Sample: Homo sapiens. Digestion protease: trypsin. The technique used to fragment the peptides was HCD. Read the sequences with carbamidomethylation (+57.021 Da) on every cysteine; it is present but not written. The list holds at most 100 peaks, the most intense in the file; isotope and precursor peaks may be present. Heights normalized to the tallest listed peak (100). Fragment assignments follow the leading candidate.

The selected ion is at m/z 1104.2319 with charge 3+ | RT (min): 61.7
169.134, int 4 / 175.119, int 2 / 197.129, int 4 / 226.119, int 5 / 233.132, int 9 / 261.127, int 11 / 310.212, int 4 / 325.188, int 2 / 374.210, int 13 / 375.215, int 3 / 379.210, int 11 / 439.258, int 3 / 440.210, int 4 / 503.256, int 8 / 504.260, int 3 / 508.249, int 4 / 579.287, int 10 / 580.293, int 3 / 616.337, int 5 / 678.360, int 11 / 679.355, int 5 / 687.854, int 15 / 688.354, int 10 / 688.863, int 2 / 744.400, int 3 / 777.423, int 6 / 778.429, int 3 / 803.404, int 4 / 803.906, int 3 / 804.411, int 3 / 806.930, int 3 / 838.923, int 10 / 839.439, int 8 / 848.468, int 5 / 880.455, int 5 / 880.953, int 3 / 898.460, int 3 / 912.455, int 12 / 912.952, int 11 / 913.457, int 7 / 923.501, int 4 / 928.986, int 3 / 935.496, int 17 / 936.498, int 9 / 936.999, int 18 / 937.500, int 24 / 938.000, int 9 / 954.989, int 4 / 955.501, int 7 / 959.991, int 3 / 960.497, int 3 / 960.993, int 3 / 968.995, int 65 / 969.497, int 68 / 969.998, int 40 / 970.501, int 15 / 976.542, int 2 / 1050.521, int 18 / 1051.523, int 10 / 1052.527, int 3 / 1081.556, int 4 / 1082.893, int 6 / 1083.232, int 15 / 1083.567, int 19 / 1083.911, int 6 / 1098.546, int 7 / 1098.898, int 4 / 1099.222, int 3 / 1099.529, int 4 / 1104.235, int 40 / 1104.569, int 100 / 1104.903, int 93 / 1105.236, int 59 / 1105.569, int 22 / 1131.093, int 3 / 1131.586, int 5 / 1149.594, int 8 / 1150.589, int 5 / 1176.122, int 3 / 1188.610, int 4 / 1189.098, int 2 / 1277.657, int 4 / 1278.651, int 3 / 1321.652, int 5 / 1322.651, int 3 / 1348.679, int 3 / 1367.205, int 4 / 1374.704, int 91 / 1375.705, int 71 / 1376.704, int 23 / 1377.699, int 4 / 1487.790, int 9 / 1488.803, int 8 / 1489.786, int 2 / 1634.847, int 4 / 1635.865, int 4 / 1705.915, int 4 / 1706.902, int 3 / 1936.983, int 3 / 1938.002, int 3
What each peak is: p+++ isotope = 1104.569 | p+++ 2nd isotope = 1104.903 | y13+ = 1374.704 | y13+ isotope = 1375.705 | b16++ isotope = 969.497 | b16++ = 968.995 | p+++ 3rd isotope = 1105.236 | b16++ 2nd isotope = 969.998 | p+++ = 1104.235 | y13+ 2nd isotope = 1376.704 | y10+ = 1050.521 | y9+ = 935.496 | y13++ = 687.854 | b16++ 3rd isotope = 970.501 | b3+ = 374.210 | b15++ = 912.455 | b15++ isotope = 912.952 | y3+ = 379.210 | y6+ = 678.360 | b2+ = 261.127 | y13++ isotope = 688.354 | b14++ = 838.923 | y10+ isotope = 1051.523 | y5+ = 579.287 | y9+ isotope = 936.498 | y14+ = 1487.790 | a2+ = 233.132 | b4+ = 503.256 | y11+ = 1149.594 | y14+ isotope = 1488.803 | p-NH3+++ = 1098.546 | b15++ 2nd isotope = 913.457 | y7+ = 777.423 | y11-H2O+ = 1131.586 | int(PQ) = 226.119 | y8+ = 848.468 | b5+ = 616.337 | y11+ isotope = 1150.589 | y12+ = 1277.657 | y15+ = 1634.847 | y13+ 3rd isotope = 1377.699 | b13++ = 803.404 | b2-CH4SO+ = 197.129 | b3-CH4SO+ = 310.212 | y4+ = 508.249 | y16+ = 1705.915 | b20++ = 1188.610 | b18++ = 1081.556 | b16-H2O++ isotope = 960.497 | b13++ isotope = 803.906 | b16+ isotope = 1938.002 | b16-H2O++ = 959.991 | y12+ isotope = 1278.651 | b16-H2O++ 2nd isotope = 960.993 | b4+ isotope = 504.260 | b19++ = 1131.093 | y5+ isotope = 580.293 | b4-CH4SO+ = 439.258 | y14++ = 744.400 | b3+ isotope = 375.215 | b16+ = 1936.983 | y7+ isotope = 778.429 | y10+ 2nd isotope = 1052.527 | b13++ 2nd isotope = 804.411 | y1+ = 175.119 | int(PQV) = 325.188
Putative peptide: M(ox)LLELSEEHKEHLAFLPQVDSAVVAEFGR - very strong
Precursor error: +1.1 ppm
Protein match: COMM domain-containing protein 2 (COMMD2, Q86X83)
Protein positions: 1-29
Measured neutral mass: 3309.674 Da